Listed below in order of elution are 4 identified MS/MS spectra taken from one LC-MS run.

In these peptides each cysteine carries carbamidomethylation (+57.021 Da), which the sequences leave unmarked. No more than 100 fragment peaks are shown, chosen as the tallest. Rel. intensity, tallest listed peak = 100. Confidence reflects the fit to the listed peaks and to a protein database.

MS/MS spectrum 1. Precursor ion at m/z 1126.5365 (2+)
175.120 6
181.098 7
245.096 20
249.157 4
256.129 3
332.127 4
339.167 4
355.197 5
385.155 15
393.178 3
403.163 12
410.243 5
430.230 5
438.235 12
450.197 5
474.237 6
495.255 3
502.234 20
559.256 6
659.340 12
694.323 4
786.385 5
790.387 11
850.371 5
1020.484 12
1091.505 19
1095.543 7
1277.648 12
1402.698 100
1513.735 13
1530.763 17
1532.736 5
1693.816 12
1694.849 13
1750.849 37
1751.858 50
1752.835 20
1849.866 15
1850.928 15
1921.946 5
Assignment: M[+15.9949]PSAVGYQPTLATEMGGLQER (prob. 0.99)
Identified fragments:
y1+ +R	175.120
y6+	659.340
y7+ +M	790.387
y9+ +TE	1020.484
y10+ +A	1091.505
y13+ +PTL	1402.698
y14+ +Q	1530.763
y15+ +Y	1693.816
y16+ +G	1750.849
b2+ +M[+15.9949]P	245.096
b3+ +S	332.127
b4+ +A	403.163
b5+ +V	502.234
b6+ +G	559.256
b8+ +YQ	850.371
y14-NH3+	1513.735
b2-CH4SO+	181.098
b4-CH4SO+	339.167
b4-H2O+	385.155
b5-CH4SO+	438.235
b6-CH4SO+	495.255
a5+	474.237
int PSA	256.129
int PSAV	355.197
y16+ iso1	1751.858

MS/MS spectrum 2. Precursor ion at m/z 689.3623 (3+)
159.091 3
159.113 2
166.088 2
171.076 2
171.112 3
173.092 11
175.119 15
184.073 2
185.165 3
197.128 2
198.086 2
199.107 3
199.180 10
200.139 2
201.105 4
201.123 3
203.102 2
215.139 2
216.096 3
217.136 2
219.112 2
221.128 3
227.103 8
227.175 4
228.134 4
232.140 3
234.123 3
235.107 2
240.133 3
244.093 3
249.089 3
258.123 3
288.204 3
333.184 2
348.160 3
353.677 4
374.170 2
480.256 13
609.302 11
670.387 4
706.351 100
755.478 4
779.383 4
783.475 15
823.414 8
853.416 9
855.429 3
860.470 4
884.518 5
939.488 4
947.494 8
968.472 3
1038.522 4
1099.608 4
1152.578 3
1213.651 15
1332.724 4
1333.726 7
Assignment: TALDRLLTTNNFPEFTGR (prob. 0.99)
Identified fragments:
y1+ +R	175.119
y2+ +G	232.140
y3+ +T	333.184
y4+ +F	480.256
y5+ +E	609.302
y6+ +P	706.351
y6++	353.677
y7+ +F	853.416
y16++	947.494
b2+ +TA	173.092
b6+	670.387
b7+ +L	783.475
b8+ +T	884.518
b10+ +TN	1099.608
b11+ +N	1213.651
a7+	755.478
int LT-H2O	197.128
int TN-H2O	198.086
int PE-CO	199.107
int LL-CO	199.180
int TT	203.102
int LT	215.139
int TN	216.096
int PE	227.103
int LL	227.175
int FPE	374.170

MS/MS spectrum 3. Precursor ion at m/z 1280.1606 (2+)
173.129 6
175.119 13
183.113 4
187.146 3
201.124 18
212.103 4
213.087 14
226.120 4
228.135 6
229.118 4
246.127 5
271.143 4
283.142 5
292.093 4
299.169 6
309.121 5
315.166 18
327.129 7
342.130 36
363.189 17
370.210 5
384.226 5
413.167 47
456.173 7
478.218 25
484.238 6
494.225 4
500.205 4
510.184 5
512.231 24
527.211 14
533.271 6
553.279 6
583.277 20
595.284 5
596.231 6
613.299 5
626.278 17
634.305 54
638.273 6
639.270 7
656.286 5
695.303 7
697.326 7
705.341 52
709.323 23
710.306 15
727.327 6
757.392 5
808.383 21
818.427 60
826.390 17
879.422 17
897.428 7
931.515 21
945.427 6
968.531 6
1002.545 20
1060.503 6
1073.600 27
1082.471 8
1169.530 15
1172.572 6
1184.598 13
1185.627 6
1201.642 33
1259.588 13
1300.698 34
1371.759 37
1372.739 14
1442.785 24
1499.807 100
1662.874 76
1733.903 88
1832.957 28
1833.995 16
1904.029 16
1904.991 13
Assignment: SINPDEAVAYGAAVQAAILAGVDSEK (prob. 0.90)
Identified fragments:
y3+ +SEK	363.189
y4+ +D	478.218
y6+ +GV	634.305
y7+ +A	705.341
y8+ +L	818.427
y9+ +I	931.515
y10+ +A	1002.545
y11+ +A	1073.600
y12+ +Q	1201.642
y13+ +V	1300.698
y14+ +A	1371.759
y15+ +A	1442.785
y16+ +G	1499.807
y17+ +Y	1662.874
y18+ +A	1733.903
y19+ +V	1832.957
y20+ +A	1904.029
b2+ +SI	201.124
b3+ +N	315.166
b6+ +PDE	656.286
b7+ +A	727.327
b8+ +V	826.390
b9+ +A	897.428
b10+ +Y	1060.503
b13+ +GAA	1259.588
y12-NH3+	1184.598
b2-H2O+	183.113
b6-H2O+	638.273
b6-NH3+	639.270
b7-H2O+	709.323
b7-NH3+	710.306
b8-H2O+	808.383
b9-H2O+	879.422
a2+	173.129
int NP	212.103
int PD	213.087
int IN	228.135
int QAA	271.143
int AVQ	299.169
int NPD	327.129
int PDE	342.130
int AAVQ	370.210
int QAAI	384.226
int PDEA	413.167
int NPDE	456.173
int PDEAVA	583.277

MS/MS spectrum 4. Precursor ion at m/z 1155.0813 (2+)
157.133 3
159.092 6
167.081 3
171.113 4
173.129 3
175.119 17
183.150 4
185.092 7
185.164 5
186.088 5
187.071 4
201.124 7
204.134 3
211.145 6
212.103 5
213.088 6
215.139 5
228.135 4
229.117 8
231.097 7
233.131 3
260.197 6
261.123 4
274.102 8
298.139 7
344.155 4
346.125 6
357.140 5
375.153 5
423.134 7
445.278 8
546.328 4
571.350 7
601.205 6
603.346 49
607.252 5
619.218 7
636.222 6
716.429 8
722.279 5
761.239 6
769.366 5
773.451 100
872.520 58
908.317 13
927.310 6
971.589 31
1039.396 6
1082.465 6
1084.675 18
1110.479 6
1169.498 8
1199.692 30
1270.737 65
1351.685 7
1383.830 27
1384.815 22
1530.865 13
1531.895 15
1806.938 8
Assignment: SGETEDCFIADLVVGLGTGQIK (prob. 0.90)
Identified fragments:
y2+ +IK	260.197
y4+ +GQ	445.278
y5+ +T	546.328
y6+ +G	603.346
y7+ +L	716.429
y8+ +G	773.451
y9+ +V	872.520
y10+ +V	971.589
y11+ +L	1084.675
y12+ +D	1199.692
y13+ +A	1270.737
y14+ +I	1383.830
y15+ +F	1530.865
b3+ +SGE	274.102
b4+ +T	375.153
b6+ +ED	619.218
b9+ +CFI	1039.396
b4-H2O+	357.140
b6-H2O+	601.205
b7-H2O+	761.239
b8-H2O+	908.317
int GL	171.113
int GQ	186.088
int GE	187.071
int DL-CO	201.124
int ET-H2O	213.088
int GLG	228.135
int DL	229.117
int ET	231.097
int GTGQ	344.155
int TED	346.125
int DCF	423.134

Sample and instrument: Enzymatic digestion was performed using trypsin. The instrument was Q Exactive.